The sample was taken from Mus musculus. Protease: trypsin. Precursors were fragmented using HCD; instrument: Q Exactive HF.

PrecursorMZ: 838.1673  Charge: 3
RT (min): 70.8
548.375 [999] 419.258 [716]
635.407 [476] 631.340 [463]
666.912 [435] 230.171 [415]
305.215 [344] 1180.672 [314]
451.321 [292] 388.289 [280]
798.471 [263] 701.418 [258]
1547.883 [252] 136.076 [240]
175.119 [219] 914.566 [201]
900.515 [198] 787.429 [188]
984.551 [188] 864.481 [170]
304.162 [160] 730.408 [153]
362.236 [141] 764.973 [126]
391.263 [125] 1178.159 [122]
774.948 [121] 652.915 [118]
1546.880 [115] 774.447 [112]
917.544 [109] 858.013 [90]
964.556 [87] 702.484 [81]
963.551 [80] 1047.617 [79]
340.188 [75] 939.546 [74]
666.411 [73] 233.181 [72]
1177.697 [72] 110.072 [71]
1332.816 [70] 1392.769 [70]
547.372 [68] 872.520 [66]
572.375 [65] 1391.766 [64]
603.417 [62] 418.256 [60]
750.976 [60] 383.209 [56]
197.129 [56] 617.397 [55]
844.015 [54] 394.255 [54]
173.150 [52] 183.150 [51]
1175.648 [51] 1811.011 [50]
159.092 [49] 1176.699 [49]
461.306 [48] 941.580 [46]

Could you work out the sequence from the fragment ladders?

Precursor m/z 838.1673 at 3+ works out to 2511.480 Da neutral mass.

y ions: C-terminus first, starting mass water plus a proton (19.018):
y1 451.321: +432.303 = K(+304.21)
y2 548.375: +97.054 = P
y3 635.407: +87.032 = S
y4 798.471: +163.064 = Y
y5 984.551: +186.080 = W
y7 1180.672: +196.121 = possibly P + V
Whole peptide (MH+) minus the last y ion: 1331.82 = unidentified residues

Take a proton (1.007) as the start and read the b series from the N-terminus:
b1 419.258: +418.251 = N with the terminal +304.21
b3 631.340: +212.082 = possibly D + P
b4 730.408: +99.068 = V
b5 787.429: +57.021 = G
b6 900.515: +113.086 = L/I
b7 1332.816: +432.301 = K(+304.21)

Combined: [TMTpro]-N<gap 212.082>VGLK[TMTpro]<gap 196.121>WYSPK[TMTpro]. These steps give only the mass of each gap. Any L could be I.

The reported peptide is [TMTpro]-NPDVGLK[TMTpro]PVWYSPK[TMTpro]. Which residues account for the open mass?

PD weighs 212.080, for the gap of 212.082.
PV weighs 196.121, for the gap of 196.121.
Its calculated mass is 2511.467 Da, and the precursor gives 2511.480.

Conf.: 99%
Matched peaks:
Imm-Y 136.076
Imm-W 159.092
int PV 197.129
cleaved tag 305.215
int PVW 383.209
a1 391.263
b1 419.258
y1 451.321
y2 548.375
int GLK[TMTpro] 603.417
y3-H2O 617.397
b3 631.340
y3 635.407
b7(2+) 666.912
int VGLK[TMTpro] 702.484
b4 730.408
b9(2+) 764.973
b5 787.429
y4 798.471
b10(2+) 858.013
a6 872.520
b6 900.515
int PDVGLK[TMTpro] 914.566
b11(2+) 939.546
y11(2+) 941.580
y5 984.551
y13(2+) 1047.617
y7 1180.672
b7 1332.816
Another precursor seems to contribute: [TMTpro]-GPLEYVPSAK[TMTpro]VEVVEER, charge 3, m/z 837.15; its peaks: y1 175.119, y2 304.162, b3 572.375, b4 701.418, b5 864.481, b6 963.551, y11 1546.880